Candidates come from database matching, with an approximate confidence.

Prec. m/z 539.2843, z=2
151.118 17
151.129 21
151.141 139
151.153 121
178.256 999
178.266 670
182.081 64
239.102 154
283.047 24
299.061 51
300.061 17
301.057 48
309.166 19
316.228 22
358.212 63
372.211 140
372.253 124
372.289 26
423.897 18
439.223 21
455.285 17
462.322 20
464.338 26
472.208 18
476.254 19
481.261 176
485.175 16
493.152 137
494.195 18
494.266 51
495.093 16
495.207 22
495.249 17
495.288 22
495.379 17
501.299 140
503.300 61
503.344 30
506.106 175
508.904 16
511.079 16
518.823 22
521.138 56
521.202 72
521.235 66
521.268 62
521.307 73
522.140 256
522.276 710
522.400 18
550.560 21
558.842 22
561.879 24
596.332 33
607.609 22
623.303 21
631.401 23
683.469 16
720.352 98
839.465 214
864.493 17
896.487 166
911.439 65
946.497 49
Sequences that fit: {"FPLPPSSIGY": 0.90}
Theoretical neutral mass: 1076.5542 Da; Mass error: -0.2 ppm; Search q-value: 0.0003; Protein match: Zinc finger protein 703 (ZNF703, Q9H7S9); Position in protein: 306-315; Organism: Homo sapiens
Peak assignments:
182.081: y1
239.102: y2
358.212: b3
623.303: y6
720.352: y7
839.465: b8
896.487: b9

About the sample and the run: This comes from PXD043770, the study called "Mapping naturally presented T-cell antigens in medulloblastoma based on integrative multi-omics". Taxonomy: Homo sapiens. Sample details: material: brain tumor tissue; clinical group: medulloblastoma; extract: HLA class I immunoprecipitation (W6/32). These peptides were analyzed without prior protease digestion. Spectra from Orbitrap Fusion Lumos, fragmentation method CID.